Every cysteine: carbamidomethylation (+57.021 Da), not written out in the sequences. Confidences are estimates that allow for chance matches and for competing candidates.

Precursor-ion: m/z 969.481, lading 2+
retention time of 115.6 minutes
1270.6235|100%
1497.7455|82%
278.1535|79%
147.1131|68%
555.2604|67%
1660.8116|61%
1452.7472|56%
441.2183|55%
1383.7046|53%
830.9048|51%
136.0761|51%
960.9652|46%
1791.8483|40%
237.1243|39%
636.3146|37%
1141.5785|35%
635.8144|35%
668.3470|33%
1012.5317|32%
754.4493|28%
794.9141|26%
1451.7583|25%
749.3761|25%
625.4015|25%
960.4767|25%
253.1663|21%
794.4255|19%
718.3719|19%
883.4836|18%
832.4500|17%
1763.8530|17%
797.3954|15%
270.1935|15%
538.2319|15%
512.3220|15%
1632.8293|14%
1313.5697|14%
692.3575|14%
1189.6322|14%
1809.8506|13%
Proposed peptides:
  IREIIEEEEEINYMK [0.99]
Modified residues: none | Matched intensity: 83% | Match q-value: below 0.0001
Fragment matches:
136.0761 Imm-Y
147.1131 y1
253.1663 b2-NH3
270.1935 b2
278.1535 y2
441.2183 y3
512.3220 b4
538.2319 y4-NH3
555.2604 y4
625.4015 b5
635.8144 b10²⁺
636.3146 b10²⁺ 13C
668.3470 y5
692.3575 b11²⁺
749.3761 b12²⁺
754.4493 b6
797.3954 y6
830.9048 b13²⁺
883.4836 b7
960.4767 prec-H2O²⁺
960.9652 prec-NH3²⁺
1012.5317 b8
1141.5785 b9
1270.6235 b10
1313.5697 y10
1383.7046 b11
1497.7455 b12
1660.8116 b13
1763.8530 a14
1791.8483 b14

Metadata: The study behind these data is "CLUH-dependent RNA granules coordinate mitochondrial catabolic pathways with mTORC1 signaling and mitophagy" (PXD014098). The sample was taken from Mus musculus. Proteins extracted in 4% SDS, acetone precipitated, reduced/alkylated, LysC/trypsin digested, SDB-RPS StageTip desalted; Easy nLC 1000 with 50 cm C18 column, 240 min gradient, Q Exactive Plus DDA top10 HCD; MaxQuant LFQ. The proteins were cleaved with trypsin. Acquired with HCD fragmentation.